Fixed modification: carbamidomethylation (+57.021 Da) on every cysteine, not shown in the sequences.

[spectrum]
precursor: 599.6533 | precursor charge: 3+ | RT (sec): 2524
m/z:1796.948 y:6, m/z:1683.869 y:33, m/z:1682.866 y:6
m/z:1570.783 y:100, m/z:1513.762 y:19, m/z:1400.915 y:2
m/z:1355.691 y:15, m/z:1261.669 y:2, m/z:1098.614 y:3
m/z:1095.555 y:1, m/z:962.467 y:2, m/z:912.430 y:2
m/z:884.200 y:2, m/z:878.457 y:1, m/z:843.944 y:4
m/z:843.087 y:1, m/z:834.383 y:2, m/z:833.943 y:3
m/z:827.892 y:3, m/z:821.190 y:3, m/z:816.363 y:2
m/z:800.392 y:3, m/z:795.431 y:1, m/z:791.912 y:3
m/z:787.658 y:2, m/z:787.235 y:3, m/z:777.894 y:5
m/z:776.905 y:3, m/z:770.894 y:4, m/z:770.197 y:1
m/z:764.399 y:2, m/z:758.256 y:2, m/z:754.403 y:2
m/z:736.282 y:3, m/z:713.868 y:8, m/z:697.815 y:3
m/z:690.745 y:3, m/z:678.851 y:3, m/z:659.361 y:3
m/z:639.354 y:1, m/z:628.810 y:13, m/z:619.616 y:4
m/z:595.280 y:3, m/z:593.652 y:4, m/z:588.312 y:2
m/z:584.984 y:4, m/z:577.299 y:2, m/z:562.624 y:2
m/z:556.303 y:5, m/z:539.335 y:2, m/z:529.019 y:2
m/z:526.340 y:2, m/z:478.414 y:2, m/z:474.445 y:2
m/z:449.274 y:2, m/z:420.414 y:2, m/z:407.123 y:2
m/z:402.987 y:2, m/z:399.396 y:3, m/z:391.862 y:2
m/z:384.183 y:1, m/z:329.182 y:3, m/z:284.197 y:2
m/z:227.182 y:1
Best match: ILGSAVNPVLREGNSDR, 90%
Elemental formula: C75H129N25O26 | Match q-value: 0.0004 | Measured neutral mass: 1795.938 Da
Peak labels:
m/z 628.810: y11^2+
m/z 1355.691: y12
m/z 713.868: y13^2+
m/z 1513.762: y14
m/z 1570.783: y15
m/z 1683.869: y16
m/z 284.197: b3
m/z 754.403: b15^2+
m/z 816.363: y7-NH3
m/z 593.652: prec-H2O^3+
m/z 1796.948: prec
m/z 329.182: internal-LGSA

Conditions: The proteins were cleaved with trypsin. Acquisition was done on timsTOF Pro.